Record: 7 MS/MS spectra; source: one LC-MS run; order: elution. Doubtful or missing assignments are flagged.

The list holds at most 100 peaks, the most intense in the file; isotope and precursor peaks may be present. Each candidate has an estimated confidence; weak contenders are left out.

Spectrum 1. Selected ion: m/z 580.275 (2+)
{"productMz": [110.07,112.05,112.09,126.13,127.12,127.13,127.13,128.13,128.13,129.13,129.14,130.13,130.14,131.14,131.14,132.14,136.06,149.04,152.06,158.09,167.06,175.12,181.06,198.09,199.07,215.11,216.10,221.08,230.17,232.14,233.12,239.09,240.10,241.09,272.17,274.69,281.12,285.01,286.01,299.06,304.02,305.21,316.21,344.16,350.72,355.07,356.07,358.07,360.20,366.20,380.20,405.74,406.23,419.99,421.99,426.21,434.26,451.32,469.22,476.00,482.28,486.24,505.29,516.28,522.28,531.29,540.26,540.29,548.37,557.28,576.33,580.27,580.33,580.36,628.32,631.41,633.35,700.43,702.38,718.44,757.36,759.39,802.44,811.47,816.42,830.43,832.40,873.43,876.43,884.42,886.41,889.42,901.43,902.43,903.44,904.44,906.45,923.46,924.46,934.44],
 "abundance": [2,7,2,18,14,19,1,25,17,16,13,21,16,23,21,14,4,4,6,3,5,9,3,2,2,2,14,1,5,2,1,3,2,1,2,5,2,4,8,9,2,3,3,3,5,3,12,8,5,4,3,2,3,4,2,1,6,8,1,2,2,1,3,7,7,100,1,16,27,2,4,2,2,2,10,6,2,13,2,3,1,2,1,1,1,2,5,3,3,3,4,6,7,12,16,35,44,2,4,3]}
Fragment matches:
y1 175.12
y2 232.14
y4 360.20
b1 434.26
b2 505.29
b3 576.33
b4 633.35
y1-NH3 158.09
y2-NH3 215.11
y6-H3PO4 486.24
y7-H3PO4 557.28
y8-H3PO4 628.32
b5-H3PO4 702.38
b6-H3PO4 759.39
b7-H3PO4 830.43
prec-H3PO4^2 531.29
prec^2 580.27
Imm-R-NH3 112.09
whole tag 305.21
tag reporter 126.13
tag reporter 127.12
tag reporter 127.13
tag reporter 127.13
tag reporter 128.13
tag reporter 128.13
tag reporter 129.13
tag reporter 129.14
tag reporter 130.13
tag reporter 130.14
tag reporter 131.14
tag reporter 131.14
tag reporter 132.14
Top hit: (+304.21)-EAAGS(+79.97)GAGR
Posterior probability: 99%
Competing matches: none
Modified residues: a TMTpro tag on the N-terminus and phosphorylation on S5 | Source protein: Solute carrier family 22 member 23 (Slc22a23, Q3UHH2) | Location: 8-16 | Taxon: Mus musculus

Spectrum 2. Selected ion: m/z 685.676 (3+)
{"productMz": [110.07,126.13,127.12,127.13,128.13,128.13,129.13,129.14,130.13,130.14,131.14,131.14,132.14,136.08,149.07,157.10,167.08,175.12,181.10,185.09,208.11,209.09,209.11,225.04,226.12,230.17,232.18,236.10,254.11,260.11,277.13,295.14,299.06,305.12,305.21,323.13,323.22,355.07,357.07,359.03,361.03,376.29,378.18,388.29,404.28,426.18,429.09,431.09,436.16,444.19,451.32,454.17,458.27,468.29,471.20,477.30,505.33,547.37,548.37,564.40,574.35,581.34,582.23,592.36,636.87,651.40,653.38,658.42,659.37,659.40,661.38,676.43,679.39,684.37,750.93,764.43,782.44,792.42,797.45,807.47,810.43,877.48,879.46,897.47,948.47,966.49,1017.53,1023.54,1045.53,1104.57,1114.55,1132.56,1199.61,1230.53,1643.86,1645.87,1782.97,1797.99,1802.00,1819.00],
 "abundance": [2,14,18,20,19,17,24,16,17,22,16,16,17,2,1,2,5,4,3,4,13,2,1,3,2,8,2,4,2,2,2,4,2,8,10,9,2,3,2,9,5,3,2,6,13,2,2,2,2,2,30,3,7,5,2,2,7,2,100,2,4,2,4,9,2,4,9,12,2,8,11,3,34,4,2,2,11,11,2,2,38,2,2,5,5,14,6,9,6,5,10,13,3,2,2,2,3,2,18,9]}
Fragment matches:
y1 451.32
y2 548.37
y3 676.43
y4 807.47
b1 404.28
b2 505.33
b3 592.36
b4 679.39
b5 810.43
b6 897.47
y3-H2O 658.42
y3-NH3 659.40
y5-NH3 877.48
b3-H2O 574.35
b4-H2O 661.38
b5-H2O 792.42
b6-H2O 879.46
b7-H3PO4 966.49
b9-H2O 1230.53
a1 376.29
a4 651.40
a5 782.44
internal-PS-CO 157.10
internal-PS-H2O 167.08
internal-PS 185.09
internal-QP 226.12
internal-MQ 260.11
internal-PSMQ 444.19
whole tag 305.21
tag reporter 126.13
tag reporter 127.12
tag reporter 127.13
tag reporter 128.13
tag reporter 128.13
tag reporter 129.13
tag reporter 129.14
tag reporter 130.13
tag reporter 130.14
tag reporter 131.14
tag reporter 131.14
tag reporter 132.14
Top hit: (+304.21)-VTSSMSS(+79.97)PSMQPK(+304.21)
Posterior probability: 98%
Competing matches: none
Modified residues: a TMTpro tag on the N-terminus, phosphorylation on S7 and a TMTpro tag on K13 | Source protein: Liprin-alpha 1 (Ppfia1, B8QI33) | Location: 1231-1243 | Taxon: Mus musculus

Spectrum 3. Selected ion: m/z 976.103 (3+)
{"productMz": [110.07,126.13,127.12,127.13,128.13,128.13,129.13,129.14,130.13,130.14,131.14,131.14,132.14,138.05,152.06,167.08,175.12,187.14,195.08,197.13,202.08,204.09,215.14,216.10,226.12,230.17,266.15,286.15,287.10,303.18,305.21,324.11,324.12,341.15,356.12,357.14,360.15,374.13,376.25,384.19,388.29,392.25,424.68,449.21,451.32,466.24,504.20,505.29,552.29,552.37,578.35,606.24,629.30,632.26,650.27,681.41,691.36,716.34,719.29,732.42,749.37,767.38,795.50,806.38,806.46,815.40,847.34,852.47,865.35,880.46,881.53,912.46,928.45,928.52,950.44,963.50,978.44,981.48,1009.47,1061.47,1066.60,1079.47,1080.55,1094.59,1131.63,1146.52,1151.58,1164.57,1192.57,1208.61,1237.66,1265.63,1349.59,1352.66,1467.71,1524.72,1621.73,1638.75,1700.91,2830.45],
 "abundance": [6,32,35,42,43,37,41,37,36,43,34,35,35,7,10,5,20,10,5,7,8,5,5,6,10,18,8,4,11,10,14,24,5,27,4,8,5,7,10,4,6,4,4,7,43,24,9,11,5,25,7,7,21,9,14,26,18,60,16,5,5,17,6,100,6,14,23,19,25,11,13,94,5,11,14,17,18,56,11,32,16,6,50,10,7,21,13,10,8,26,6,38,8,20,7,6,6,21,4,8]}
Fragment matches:
y1 451.32
y2 552.37
y3 681.41
y5 881.53
y9 1237.66
b1 376.25
b2 505.29
b4 691.36
b5 806.38
b8 1146.52
whole tag 305.21
tag reporter 126.13
tag reporter 127.12
tag reporter 127.13
tag reporter 128.13
tag reporter 128.13
tag reporter 129.13
tag reporter 129.14
tag reporter 130.13
tag reporter 130.14
tag reporter 131.14
tag reporter 131.14
tag reporter 132.14
Top hit: (+304.21)-AEADDPQDMAC(+57.02)T(+79.97)PSGDSLETK(+304.21)
Posterior probability: 95%
Competing matches: none
Modified residues: a TMTpro tag on the N-terminus, carbamidomethylation on C11, phosphorylation on T12 and a TMTpro tag on K21 | Source protein: Zinc finger transcription factor Trps1 (Trps1, Q925H1) | Location: 131-151 | Taxon: Mus musculus

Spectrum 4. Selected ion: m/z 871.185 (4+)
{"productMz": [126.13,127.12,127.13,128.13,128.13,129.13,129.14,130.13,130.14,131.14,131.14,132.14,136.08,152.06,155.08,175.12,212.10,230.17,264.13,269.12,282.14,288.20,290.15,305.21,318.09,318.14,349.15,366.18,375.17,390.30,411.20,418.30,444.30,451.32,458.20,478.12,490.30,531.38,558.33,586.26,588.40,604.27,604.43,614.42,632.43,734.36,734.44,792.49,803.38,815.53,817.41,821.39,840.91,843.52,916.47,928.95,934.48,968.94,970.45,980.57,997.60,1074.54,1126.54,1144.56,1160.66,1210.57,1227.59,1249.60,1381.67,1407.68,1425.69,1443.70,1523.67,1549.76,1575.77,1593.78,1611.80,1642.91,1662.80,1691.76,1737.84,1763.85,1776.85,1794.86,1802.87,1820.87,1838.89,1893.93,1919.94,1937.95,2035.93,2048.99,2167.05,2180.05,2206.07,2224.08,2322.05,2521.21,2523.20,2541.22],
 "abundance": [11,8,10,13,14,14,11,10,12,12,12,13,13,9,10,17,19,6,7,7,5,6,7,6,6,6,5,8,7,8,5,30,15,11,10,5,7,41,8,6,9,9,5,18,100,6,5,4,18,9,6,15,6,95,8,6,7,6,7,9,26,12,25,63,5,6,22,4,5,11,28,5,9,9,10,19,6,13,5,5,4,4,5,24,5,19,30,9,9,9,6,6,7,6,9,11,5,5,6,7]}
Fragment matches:
y1 175.12
y3 444.30
y6 817.41
y9 1144.56
y12 1523.67
y14 1691.76
y17^2 968.94
y18 2035.93
y21 2322.05
b1 418.30
b2 531.38
b3 632.43
b5 843.52
b7 997.60
b8 1160.66
y9-H2O 1126.54
y10-H3PO4 1227.59
y12-H3PO4 1425.69
y14-H3PO4 1593.78
y15-H3PO4^2 840.91
y17-H3PO4 1838.89
y18-H3PO4 1937.95
y20-H3PO4 2167.05
y21-H3PO4 2224.08
y24-H3PO4 2541.22
b3-H2O 614.42
b7-NH3 980.57
a1 390.30
a3 604.43
a5 815.53
internal-PG 155.08
internal-PN 212.10
internal-NPG 269.12
internal-PGY 318.14
internal-PGYG 375.17
internal-PNPGYG 586.26
internal-PGYGTQ 604.27
Imm-Y 136.08
whole tag 305.21
tag reporter 126.13
tag reporter 127.12
tag reporter 127.13
tag reporter 128.13
tag reporter 128.13
tag reporter 129.13
tag reporter 129.14
tag reporter 130.13
tag reporter 130.14
tag reporter 131.14
tag reporter 131.14
tag reporter 132.14
Top hit: (+304.21)-LLTPNPGYGTQVGTSPAPTT(+79.97)PTEEEDLRR
Posterior probability: 85%
Competing matches: (+304.21)-LLTPNPGYGTQVGTS(+79.97)PAPTTPTEEEDLRR, probability 5%
Modified residues: a TMTpro tag on the N-terminus and phosphorylation on T20 | Source protein: Mucolipin-1 (Mcoln1, Q99J21) | Location: 15-43 | Taxon: Mus musculus

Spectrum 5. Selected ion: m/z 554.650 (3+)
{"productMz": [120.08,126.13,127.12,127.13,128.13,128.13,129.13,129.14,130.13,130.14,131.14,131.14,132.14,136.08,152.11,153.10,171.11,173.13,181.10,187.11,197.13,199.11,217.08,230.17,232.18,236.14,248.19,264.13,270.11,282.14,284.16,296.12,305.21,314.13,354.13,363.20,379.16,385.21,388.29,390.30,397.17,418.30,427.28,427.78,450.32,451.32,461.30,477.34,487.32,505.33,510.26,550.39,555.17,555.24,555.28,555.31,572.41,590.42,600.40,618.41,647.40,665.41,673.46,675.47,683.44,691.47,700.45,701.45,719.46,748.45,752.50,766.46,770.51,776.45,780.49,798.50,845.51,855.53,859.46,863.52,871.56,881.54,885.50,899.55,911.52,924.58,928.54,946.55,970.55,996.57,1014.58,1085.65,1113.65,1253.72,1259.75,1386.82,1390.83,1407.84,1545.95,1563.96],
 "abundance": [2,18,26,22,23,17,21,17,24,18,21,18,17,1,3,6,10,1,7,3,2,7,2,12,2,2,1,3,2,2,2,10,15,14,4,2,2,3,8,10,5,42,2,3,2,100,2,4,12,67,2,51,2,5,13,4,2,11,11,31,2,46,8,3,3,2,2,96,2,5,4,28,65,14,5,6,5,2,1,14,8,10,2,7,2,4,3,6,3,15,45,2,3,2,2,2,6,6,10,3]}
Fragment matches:
y1 451.32
y2 550.39
y3 665.41
y4 766.46
y5 863.52
b1 418.30
b2 505.33
b3 618.41
y3-H2O 647.40
y4-H2O 748.45
y5-H2O 845.51
y6-H3PO4 946.55
b2-H2O 487.32
b3-H2O 600.40
b4-H3PO4 701.45
b5-H3PO4 798.50
b6-H3PO4 899.55
b7-H3PO4 1014.58
b8-H3PO4 1113.65
a1 390.30
a2 477.34
a3 590.42
internal-PT-CO 171.11
internal-PT-H2O 181.10
internal-PT 199.11
internal-TD 217.08
internal-PTD-H2O 296.12
internal-PTD 314.13
whole tag 305.21
tag reporter 126.13
tag reporter 127.12
tag reporter 127.13
tag reporter 128.13
tag reporter 128.13
tag reporter 129.13
tag reporter 129.14
tag reporter 130.13
tag reporter 130.14
tag reporter 131.14
tag reporter 131.14
tag reporter 132.14
Top hit: (+304.21)-LSLT(+79.97)PTDVK(+304.21)
Posterior probability: 99%
Competing matches: none
Modified residues: a TMTpro tag on the N-terminus, phosphorylation on T4 and a TMTpro tag on K9 | Source protein: Ataxin-2-like protein (Atxn2l, Q7TQH0) | Location: 502-510 | Taxon: Mus musculus

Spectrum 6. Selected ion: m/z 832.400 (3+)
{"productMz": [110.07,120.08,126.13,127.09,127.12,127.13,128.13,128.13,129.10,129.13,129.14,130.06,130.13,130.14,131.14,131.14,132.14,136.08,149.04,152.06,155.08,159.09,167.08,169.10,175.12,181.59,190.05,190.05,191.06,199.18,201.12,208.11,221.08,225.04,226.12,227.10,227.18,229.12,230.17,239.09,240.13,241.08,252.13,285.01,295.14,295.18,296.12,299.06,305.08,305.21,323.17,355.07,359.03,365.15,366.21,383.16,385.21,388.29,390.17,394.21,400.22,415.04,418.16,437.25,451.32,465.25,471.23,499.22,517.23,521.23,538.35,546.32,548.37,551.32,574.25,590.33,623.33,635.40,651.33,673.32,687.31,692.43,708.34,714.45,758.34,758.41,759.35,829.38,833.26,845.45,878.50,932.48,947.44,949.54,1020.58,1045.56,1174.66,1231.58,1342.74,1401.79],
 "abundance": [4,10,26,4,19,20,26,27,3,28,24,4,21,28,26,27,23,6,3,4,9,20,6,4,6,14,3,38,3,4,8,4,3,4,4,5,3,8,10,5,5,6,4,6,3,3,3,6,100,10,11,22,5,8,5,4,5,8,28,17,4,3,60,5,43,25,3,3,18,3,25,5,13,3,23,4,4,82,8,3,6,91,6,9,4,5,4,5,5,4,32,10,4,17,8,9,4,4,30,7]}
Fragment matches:
y1 451.32
y2 538.35
y3 635.40
y4 692.43
y5 878.50
y6 949.54
y7 1020.58
y11 1342.74
b1 190.05
b2 305.08
b3 418.16
b4 517.23
b5 574.25
b6 673.32
b2-CH4SO 241.08
b4-H2O 499.22
b8-H3PO4 829.38
a3 390.17
internal-PG-CO 127.09
internal-PG 155.08
internal-PA 169.10
internal-DL-CO 201.12
internal-GPA 226.12
internal-PE 227.10
internal-DL 229.12
internal-PAA 240.13
internal-PGP 252.13
internal-PGPA 323.17
internal-DLVG 385.21
internal-PGPAA 394.21
internal-PGPAAA 465.25
Imm-W 159.09
whole tag 305.21
tag reporter 126.13
tag reporter 127.12
tag reporter 127.13
tag reporter 128.13
tag reporter 128.13
tag reporter 129.13
tag reporter 129.14
tag reporter 130.13
tag reporter 130.14
tag reporter 131.14
tag reporter 131.14
tag reporter 132.14
b1 iso1 191.06
Top hit: (+42.01)-M(+15.99)DLVGVSS(+79.97)PEPGPAAAWGPSK(+304.21)
Posterior probability: 65%
Competing matches: (+42.01)-M(+15.99)DLVGVS(+79.97)SPEPGPAAAWGPSK(+304.21), probability 35%
Source protein: Serine/threonine-protein kinase RIO3 (Riok3, Q9DBU3) | Location: 1-21 | Taxon: Mus musculus

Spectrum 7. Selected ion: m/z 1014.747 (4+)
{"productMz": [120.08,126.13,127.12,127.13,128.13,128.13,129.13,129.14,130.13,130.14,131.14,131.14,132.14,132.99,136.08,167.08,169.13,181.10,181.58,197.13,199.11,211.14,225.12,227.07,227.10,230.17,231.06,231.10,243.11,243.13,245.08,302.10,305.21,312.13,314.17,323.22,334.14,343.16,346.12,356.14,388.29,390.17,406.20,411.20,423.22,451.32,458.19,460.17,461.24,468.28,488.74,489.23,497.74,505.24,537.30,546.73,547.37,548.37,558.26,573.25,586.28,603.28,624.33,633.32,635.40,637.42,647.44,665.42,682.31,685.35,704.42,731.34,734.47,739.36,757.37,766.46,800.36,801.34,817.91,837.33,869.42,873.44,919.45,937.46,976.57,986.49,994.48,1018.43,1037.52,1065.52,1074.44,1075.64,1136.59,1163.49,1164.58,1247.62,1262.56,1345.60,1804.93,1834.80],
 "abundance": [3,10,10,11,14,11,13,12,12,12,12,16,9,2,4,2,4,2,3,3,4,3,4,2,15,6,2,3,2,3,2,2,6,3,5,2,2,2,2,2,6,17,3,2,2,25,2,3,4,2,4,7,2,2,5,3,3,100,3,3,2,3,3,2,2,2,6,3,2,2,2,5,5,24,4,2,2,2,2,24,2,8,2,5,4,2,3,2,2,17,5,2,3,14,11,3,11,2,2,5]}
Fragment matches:
y1 451.32
y2 548.37
y3 647.44
y4 734.47
y6 976.57
y7 1075.64
b1 468.28
b4 837.33
b8 1163.49
b9 1262.56
b14 1834.80
b2-H3PO4 537.30
b3-H3PO4 624.33
b4-H3PO4 739.36
b6-H3PO4 937.46
b7-H3PO4 994.48
b7-H2O 1074.44
b8-H3PO4 1065.52
b9-H3PO4 1164.58
b10-H2O 1345.60
internal-PV-CO 169.13
internal-PT-H2O 181.10
internal-PV 197.13
internal-PT 199.11
internal-LP 211.14
internal-ED-H2O 227.07
internal-PE 227.10
internal-DD 231.06
internal-TE 231.10
internal-NQ 243.11
internal-ED 245.08
internal-DDA 302.10
internal-DAF 334.14
internal-DNI 343.16
internal-TED 346.12
internal-PEY 390.17
internal-PVPE 423.22
internal-DNID 458.19
internal-TEDN 460.17
internal-VPEY 489.23
internal-YVNQ 505.24
internal-PVPEY 586.28
internal-PEYVN 603.28
internal-PVPEYV 685.35
internal-PEYVNQ 731.34
Imm-F 120.08
Imm-Y 136.08
whole tag 305.21
tag reporter 126.13
tag reporter 127.12
tag reporter 127.13
tag reporter 128.13
tag reporter 128.13
tag reporter 129.13
tag reporter 129.14
tag reporter 130.13
tag reporter 130.14
tag reporter 131.14
tag reporter 131.14
tag reporter 132.14
Top hit: (+304.21)-YS(+79.97)SDPTGAVTEDNIDDAFLPVPEYVNQSVPK(+304.21)
Posterior probability: 75%
Competing matches: (+304.21)-YSS(+79.97)DPTGAVTEDNIDDAFLPVPEYVNQSVPK(+304.21), probability 20%
Source protein: Epidermal growth factor receptor (Egfr, Q01279) | Location: 1069-1099 | Taxon: Mus musculus

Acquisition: Species: Mus musculus. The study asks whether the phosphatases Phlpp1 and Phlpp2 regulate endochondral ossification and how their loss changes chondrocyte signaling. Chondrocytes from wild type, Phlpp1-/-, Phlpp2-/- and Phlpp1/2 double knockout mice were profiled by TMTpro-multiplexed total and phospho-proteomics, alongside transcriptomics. Experimental condition: material: chondrocytes; extract: phosphopeptide enriched (Fe-NTA); fraction: 03. Enzyme used for proteolysis: trypsin. Tandem mass spectra were obtained on Orbitrap Fusion Lumos.